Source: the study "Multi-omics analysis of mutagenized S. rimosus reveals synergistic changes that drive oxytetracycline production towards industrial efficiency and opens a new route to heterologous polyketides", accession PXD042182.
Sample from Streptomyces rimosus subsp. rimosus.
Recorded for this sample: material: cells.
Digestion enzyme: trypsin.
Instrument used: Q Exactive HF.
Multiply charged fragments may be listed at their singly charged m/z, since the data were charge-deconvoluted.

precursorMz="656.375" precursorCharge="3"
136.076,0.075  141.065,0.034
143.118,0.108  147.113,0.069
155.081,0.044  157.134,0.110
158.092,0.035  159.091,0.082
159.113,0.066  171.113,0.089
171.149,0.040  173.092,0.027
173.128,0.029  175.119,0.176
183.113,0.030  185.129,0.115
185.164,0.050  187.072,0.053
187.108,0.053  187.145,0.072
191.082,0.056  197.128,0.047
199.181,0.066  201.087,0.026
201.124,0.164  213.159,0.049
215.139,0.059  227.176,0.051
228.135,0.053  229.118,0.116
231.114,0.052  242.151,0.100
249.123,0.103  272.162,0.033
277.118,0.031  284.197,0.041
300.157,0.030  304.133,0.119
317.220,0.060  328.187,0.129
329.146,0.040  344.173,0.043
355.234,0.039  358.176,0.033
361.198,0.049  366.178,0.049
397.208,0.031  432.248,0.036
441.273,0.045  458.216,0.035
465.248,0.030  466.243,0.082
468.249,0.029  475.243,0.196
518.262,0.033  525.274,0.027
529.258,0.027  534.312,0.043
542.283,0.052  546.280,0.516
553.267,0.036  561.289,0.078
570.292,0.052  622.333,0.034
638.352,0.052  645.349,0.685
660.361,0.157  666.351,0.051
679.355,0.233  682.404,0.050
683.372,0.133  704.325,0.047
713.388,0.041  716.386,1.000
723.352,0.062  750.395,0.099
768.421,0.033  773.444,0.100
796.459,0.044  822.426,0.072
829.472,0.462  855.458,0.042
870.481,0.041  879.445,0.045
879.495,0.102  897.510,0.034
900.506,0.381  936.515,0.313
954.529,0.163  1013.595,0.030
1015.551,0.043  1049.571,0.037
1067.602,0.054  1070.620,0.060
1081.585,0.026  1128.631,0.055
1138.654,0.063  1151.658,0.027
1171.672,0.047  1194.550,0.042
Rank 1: AGINDVLLTGLAIAVANWR (99%)
Modifications: none; Backbone bonds with an ion: 14 of 18; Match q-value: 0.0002; Source protein: Linear gramicidin synthase subunit B (lgrB7, A0ABY3Z138); Species: Streptomyces rimosus; Observed mass: 1966.103 Da; Stretches of unproven order: A1-I3, N4-V6
Peak labels:
int(GI-CO)	143.118
int(LA-CO)	157.134
y1-NH3	158.092
Imm-W	159.091
int(GI)	171.113
y1	175.119
int(LA)	185.129
int(VL-CO)	185.164
int(LT-CO)	187.145
int(LT-H2O)	197.128
int(LL-CO)	199.181
int(VL)	213.159
int(LT)	215.139
int(LL)	227.176
int(IN)	228.135
b3	242.151
int(LTG)	272.162
int(IAV)	284.197
int(DVL)	328.187
int(NDV)	329.146
y2-NH3	344.173
int(GLAI)	355.234
y2	361.198
int(DVLL)	441.273
y3-NH3	458.216
y3	475.243
y4-NH3	529.258
y4	546.280
b6-NH3	553.267
b6	570.292
y5	645.349
b7-NH3	666.351
b7	683.372
y6	716.386
b8	796.459
y7	829.472
b9-H2O	879.495
b9	897.510
y8	900.506
b10-H2O	936.515
b10	954.529
y9	1013.595
b11	1067.602
y10	1070.620
b12	1138.654
y11	1171.672